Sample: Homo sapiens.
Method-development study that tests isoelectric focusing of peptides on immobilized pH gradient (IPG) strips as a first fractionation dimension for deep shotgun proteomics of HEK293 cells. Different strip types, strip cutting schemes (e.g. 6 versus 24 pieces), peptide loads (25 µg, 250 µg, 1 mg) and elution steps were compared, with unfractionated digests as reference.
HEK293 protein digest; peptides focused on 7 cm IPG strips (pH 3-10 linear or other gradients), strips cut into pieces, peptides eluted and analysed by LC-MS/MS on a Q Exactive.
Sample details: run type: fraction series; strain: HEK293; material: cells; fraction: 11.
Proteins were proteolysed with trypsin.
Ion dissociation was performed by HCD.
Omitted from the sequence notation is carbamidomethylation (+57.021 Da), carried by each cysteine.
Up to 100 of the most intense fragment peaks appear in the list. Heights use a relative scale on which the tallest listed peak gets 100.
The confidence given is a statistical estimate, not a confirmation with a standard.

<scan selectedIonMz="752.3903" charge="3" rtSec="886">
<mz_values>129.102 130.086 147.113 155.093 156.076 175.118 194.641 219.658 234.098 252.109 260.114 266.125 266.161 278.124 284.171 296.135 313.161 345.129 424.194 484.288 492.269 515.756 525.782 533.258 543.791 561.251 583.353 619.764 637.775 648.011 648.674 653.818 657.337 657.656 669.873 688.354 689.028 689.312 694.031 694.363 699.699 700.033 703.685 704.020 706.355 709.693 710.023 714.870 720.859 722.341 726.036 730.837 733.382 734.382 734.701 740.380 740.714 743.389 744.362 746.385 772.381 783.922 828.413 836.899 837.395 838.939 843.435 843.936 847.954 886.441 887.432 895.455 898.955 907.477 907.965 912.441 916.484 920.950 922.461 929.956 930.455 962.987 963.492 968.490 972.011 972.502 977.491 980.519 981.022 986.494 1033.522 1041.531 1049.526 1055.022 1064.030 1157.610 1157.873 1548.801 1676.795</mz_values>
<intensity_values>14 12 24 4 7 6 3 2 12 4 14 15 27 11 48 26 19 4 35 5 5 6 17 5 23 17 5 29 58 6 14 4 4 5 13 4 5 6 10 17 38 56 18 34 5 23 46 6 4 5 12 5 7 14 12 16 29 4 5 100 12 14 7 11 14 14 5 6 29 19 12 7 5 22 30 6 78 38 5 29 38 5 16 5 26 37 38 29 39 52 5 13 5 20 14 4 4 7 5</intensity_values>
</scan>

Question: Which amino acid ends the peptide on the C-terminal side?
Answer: The residue is lysine (K).

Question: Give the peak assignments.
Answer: {"147.113": "y1 +K", "284.171": "y2 +H", "484.288": "y4 +SL", "583.353": "y5 +V", "492.269": "y8^2+ +RDE", "669.873": "y11^2+ +LIE", "734.382": "y12^2+ +E", "783.922": "y13^2+ +V", "847.954": "y14^2+ +Q", "916.484": "y15^2+ +H", "980.519": "y16^2+ +Q", "699.699": "y17^3+ +H", "733.382": "y18^3+ +T", "296.135": "b3 +GTH", "424.194": "b4 +Q", "561.251": "b5 +H", "689.312": "b6 +Q", "515.756": "b9^2+ +VEL", "714.870": "b12^2+ +IER", "772.381": "b13^2+ +D", "836.899": "b14^2+ +E", "886.441": "b15^2+ +V", "929.956": "b16^2+ +S", "986.494": "b17^2+ +L", "1055.022": "b18^2+ +H", "129.102": "y1-18", "130.086": "y1-17", "266.161": "y2-18", "838.939": "y14-18^2+", "907.477": "y15-18^2+", "907.965": "y15-17^2+", "972.011": "y16-17^2+", "278.124": "b3-18", "706.355": "b12-17^2+", "920.950": "b16-18^2+", "977.491": "b17-18^2+", "533.258": "a5", "746.385": "prec-18^3+", "266.125": "int. HQ", "700.033": "y17^3+ iso1", "837.395": "b14^2+ iso1", "930.455": "b16^2+ iso1", "981.022": "y16^2+ iso1"}

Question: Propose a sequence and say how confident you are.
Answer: {"GTHQHQVELIERDEVSLHK": 0.99}